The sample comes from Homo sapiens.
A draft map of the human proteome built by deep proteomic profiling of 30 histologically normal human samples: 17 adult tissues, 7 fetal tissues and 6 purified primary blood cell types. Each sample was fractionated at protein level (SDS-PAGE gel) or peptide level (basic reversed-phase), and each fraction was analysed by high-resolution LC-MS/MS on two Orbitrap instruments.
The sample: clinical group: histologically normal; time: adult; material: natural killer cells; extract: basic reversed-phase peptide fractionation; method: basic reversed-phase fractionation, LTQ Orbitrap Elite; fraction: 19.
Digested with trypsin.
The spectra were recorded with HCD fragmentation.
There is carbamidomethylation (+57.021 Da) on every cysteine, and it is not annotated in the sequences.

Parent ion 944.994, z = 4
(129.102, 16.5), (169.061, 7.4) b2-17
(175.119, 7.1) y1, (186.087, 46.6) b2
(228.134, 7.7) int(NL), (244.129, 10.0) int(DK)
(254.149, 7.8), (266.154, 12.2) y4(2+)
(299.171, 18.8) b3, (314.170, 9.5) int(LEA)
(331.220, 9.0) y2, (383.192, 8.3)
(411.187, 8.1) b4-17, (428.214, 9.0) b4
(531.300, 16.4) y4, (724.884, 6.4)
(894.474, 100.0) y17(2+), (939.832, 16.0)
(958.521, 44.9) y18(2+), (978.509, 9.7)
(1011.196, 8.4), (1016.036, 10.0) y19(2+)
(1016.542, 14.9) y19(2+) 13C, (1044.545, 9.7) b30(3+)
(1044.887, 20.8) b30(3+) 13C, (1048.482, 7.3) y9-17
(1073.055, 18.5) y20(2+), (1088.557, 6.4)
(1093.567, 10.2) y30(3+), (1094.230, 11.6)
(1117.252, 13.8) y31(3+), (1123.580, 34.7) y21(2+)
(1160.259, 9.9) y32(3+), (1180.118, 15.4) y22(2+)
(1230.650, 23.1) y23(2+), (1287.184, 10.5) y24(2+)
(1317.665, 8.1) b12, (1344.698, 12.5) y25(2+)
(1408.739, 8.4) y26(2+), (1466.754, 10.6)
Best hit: ANLEAFTVDKDITLTNDKPATAIGVIGNFTDAERR
Probability: 99%
Modified residues: none; Calculated monoisotopic mass: 3775.9381 Da; Share of listed intensity explained: 84%; Source protein: Kinesin-1 heavy chain (KIF5B, P33176); Position in protein: 385-419; Precursor neutral mass: 3775.947 Da